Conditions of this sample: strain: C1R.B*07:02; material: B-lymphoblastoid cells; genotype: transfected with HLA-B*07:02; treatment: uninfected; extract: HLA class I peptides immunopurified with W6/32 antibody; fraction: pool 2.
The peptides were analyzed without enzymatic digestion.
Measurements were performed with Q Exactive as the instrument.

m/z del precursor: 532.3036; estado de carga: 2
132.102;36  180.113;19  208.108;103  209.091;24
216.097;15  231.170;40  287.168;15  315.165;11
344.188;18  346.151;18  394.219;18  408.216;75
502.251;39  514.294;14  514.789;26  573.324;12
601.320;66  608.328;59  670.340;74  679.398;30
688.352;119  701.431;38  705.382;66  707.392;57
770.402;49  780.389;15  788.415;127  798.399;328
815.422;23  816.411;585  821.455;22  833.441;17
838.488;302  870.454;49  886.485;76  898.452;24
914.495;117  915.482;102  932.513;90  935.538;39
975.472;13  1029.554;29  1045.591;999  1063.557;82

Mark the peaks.
132.102 y1+ +L, 231.170 y2+ +V, 701.431 y6+, 838.488 y7+ +H, 935.538 y8+ +P, 705.382 b6+, 833.441 b7+ +Q, 932.513 b8+ +V, 821.455 y7-NH3+, 208.108 b2-H2O+, 209.091 b2-NH3+, 346.151 b3-NH3+, 502.251 b4-NH3+, 601.320 b5-NH3+, 688.352 b6-NH3+, 344.188 b6-H2O++, 815.422 b7-H2O+, 816.411 b7-NH3+, 408.216 b7-H2O++, 914.495 b8-H2O+, 915.482 b8-NH3+, 216.097 SQ internal, 315.165 VSQ internal

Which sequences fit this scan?
QPHRVSQVL
Est. probability: 0.99

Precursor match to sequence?
Since the calculated m/z is 532.3040, the error works out to -0.7 ppm.